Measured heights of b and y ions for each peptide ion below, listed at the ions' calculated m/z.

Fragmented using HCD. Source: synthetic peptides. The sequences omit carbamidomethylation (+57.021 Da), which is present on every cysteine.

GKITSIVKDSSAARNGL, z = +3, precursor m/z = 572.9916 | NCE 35
1) 132.102 ... 80 (y1)
2) 186.124 ... 100 (b2)
3) 299.208 ... 32 (b3)
4) 400.255 ... 11 (b4)
5) 509.767 ... 18 (y10++)
6) 515.301 ... 5 (b10++)
7) 530.305 ... 12 (y5)
8) 559.302 ... 13 (y11++)
9) 600.372 ... 6 (b6)
10) 601.342 ... 17 (y6)
11) 615.844 ... 8 (y12++)
12) 659.360 ... 19 (y13++)
13) 688.374 ... 23 (y7)
14) 709.884 ... 37 (y14++)
15) 766.426 ... 26 (y15++)
16) 775.406 ... 33 (y8)
17) 890.433 ... 40 (y9)
18) 1018.528 ... 28 (y10)
19) 1117.596 ... 13 (y11)

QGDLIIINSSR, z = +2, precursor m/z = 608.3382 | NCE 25
1) 175.119 ... 2 (y1)
2) 186.087 ... 7 (b2)
3) 262.151 ... 2 (y2)
4) 288.659 ... 1 (y5++)
5) 301.114 ... 19 (b3)
6) 345.201 ... 1 (y6++)
7) 349.183 ... 6 (y3)
8) 401.743 ... 2 (y7++)
9) 414.198 ... 20 (b4)
10) 458.285 ... 1 (y8++)
11) 463.226 ... 29 (y4)
12) 515.798 ... 1 (y9++)
13) 527.282 ... 17 (b5)
14) 576.310 ... 58 (y5)
15) 640.366 ... 7 (b6)
16) 689.394 ... 100 (y6)
17) 753.451 ... 2 (b7)
18) 802.478 ... 28 (y7)
19) 867.493 ... 1 (b8)
20) 915.562 ... 8 (y8)
21) 1030.589 ... 5 (y9)
22) 1041.557 ... 1 (b10)
23) 1087.611 ... 4 (y10)

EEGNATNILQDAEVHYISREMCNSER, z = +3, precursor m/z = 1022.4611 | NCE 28
1) 175.119 ... 5 (y1)
2) 259.092 ... 3 (b2)
3) 430.157 ... 3 (b4)
4) 501.194 ... 6 (b5)
5) 584.745 ... 3 (y9++)
6) 602.242 ... 3 (b6)
7) 641.287 ... 4 (y10++)
8) 716.285 ... 3 (b7)
9) 722.819 ... 7 (y11++)
10) 791.348 ... 15 (y12++)
11) 829.369 ... 5 (b8)
12) 840.883 ... 9 (y13++)
13) 905.404 ... 7 (y14++)
14) 940.923 ... 31 (y15++)
15) 942.453 ... 3 (b9)
16) 998.436 ... 38 (y16++)
17) 1062.465 ... 55 (y17++)
18) 1119.007 ... 100 (y18++)
19) 1175.549 ... 27 (y19++)
20) 1232.571 ... 47 (y20++)
21) 1283.095 ... 54 (y21++)
22) 1318.613 ... 18 (y22++)
23) 1375.635 ... 6 (y23++)
24) 1404.145 ... 14 (y24++)

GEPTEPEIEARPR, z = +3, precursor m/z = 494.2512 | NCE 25
1) 175.119 ... 1 (y1)
2) 187.071 ... 15 (b2)
3) 250.159 ... 3 (y4++)
4) 272.172 ... 1 (y2)
5) 284.124 ... 1 (b3)
6) 314.680 ... 1 (y5++)
7) 371.222 ... 2 (y6++)
8) 385.172 ... 1 (b4)
9) 435.743 ... 1 (y7++)
10) 484.270 ... 26 (y8++)
11) 499.310 ... 1 (y4)
12) 514.214 ... 1 (b5)
13) 548.791 ... 14 (y9++)
14) 599.315 ... 22 (y10++)
15) 628.353 ... 1 (y5)
16) 647.841 ... 100 (y11++)
17) 741.437 ... 1 (y6)
18) 967.532 ... 1 (y8)

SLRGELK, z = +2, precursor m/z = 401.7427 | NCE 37
1) 147.113 ... 32 (y1)
2) 201.123 ... 7 (b2)
3) 260.197 ... 11 (y2)
4) 272.148 ... 2 (b5++)
5) 357.224 ... 13 (b3)
6) 358.227 ... 2 (y6++)
7) 414.246 ... 9 (b4)
8) 446.261 ... 2 (y4)
9) 543.289 ... 100 (b5)
10) 602.362 ... 3 (y5)
11) 656.373 ... 8 (b6)
12) 715.446 ... 1 (y6)

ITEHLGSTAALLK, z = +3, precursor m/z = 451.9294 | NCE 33
1) 147.113 ... 55 (y1)
2) 187.144 ... 27 (y3++)
3) 215.139 ... 28 (b2)
4) 241.124 ... 2 (b4++)
5) 260.197 ... 39 (y2)
6) 373.281 ... 16 (y3)
7) 444.318 ... 23 (y4)
8) 481.241 ... 25 (b4)
9) 491.254 ... 4 (b10++)
10) 505.803 ... 100 (y10++)
11) 515.355 ... 18 (y5)
12) 570.325 ... 16 (y11++)
13) 594.325 ... 12 (b5)
14) 616.403 ... 7 (y6)
15) 620.848 ... 84 (y12++)
16) 651.346 ... 5 (b6)
17) 703.435 ... 10 (y7)
18) 760.456 ... 69 (y8)
19) 873.540 ... 34 (y9)
20) 981.500 ... 15 (b10)
21) 1010.599 ... 8 (y10)

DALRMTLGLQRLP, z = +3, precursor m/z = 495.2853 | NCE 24
1) 116.071 ... 35 (y1)
2) 313.703 ... 25 (y5++)
3) 344.676 ... 38 (b6++)
4) 429.729 ... 18 (b8++)
5) 513.314 ... 100 (y4)
6) 628.351 ... 26 (b11++)
7) 649.392 ... 51 (y11++)
8) 683.420 ... 86 (y6)
9) 684.893 ... 41 (b12++)
10) 688.345 ... 50 (b6)
11) 801.429 ... 28 (b7)
12) 858.450 ... 48 (b8)

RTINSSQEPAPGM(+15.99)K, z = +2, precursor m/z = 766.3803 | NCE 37
1) 147.113 ... 15 (y1)
2) 294.148 ... 15 (y2)
3) 351.170 ... 12 (y3)
4) 448.222 ... 55 (y4)
5) 458.728 ... 4 (b8++)
6) 485.283 ... 7 (b4)
7) 507.254 ... 4 (b9++)
8) 572.315 ... 5 (b5)
9) 616.312 ... 8 (y6)
10) 619.810 ... 5 (b12++)
11) 659.347 ... 9 (b6)
12) 787.406 ... 13 (b7)
13) 916.448 ... 85 (b8)
14) 1013.501 ... 14 (b9)
15) 1084.538 ... 100 (b10)
16) 1238.612 ... 11 (b12)

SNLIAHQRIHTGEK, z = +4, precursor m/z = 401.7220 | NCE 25
1) 147.113 ... 9 (y1)
2) 202.082 ... 37 (b2)
3) 217.616 ... 1 (y4++)
4) 315.166 ... 6 (b3)
5) 323.514 ... 1 (y8+++)
6) 333.177 ... 4 (y3)
7) 369.200 ... 25 (y9+++)
8) 392.879 ... 100 (y10+++)
9) 420.738 ... 2 (y7++)
10) 424.570 ... 4 (b11+++)
11) 430.574 ... 53 (y11+++)
12) 434.225 ... 7 (y4)
13) 468.269 ... 73 (y12+++)
14) 484.767 ... 22 (y8++)
15) 506.283 ... 12 (y13+++)
16) 553.297 ... 25 (y9++)
17) 571.283 ... 5 (y5)
18) 588.815 ... 94 (y10++)
19) 636.346 ... 4 (b6)
20) 636.352 ... 4 (b11++)
21) 645.357 ... 36 (y11++)
22) 968.527 ... 1 (y8)

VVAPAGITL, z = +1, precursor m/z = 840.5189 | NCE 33
1) 199.144 ... 11 (b2)
2) 233.150 ... 14 (y2)
3) 270.181 ... 11 (b3)
4) 346.234 ... 2 (y3)
5) 367.234 ... 7 (b4)
6) 403.255 ... 2 (y4)
7) 438.271 ... 18 (b5)
8) 474.292 ... 2 (y5)
9) 495.293 ... 21 (b6)
10) 571.345 ... 100 (y6)
11) 608.377 ... 15 (b7)
12) 642.382 ... 29 (y7)
13) 709.424 ... 3 (b8)

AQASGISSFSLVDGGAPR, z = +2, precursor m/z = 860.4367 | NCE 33
1) 175.119 ... 3 (y1)
2) 200.103 ... 53 (b2)
3) 271.140 ... 19 (b3)
4) 272.172 ... 14 (y2)
5) 343.209 ... 3 (y3)
6) 358.172 ... 4 (b4)
7) 400.230 ... 6 (y4)
8) 415.194 ... 7 (b5)
9) 457.252 ... 75 (y5)
10) 528.278 ... 7 (b6)
11) 572.279 ... 25 (y6)
12) 615.310 ... 2 (b7)
13) 671.347 ... 19 (y7)
14) 702.342 ... 1 (b8)
15) 784.431 ... 13 (y8)
16) 849.410 ... 1 (b9)
17) 871.463 ... 36 (y9)
18) 1018.532 ... 26 (y10)
19) 1105.564 ... 36 (y11)
20) 1192.596 ... 100 (y12)
21) 1305.680 ... 12 (y13)
22) 1362.701 ... 23 (y14)
23) 1449.733 ... 22 (y15)
24) 1520.770 ... 17 (y16)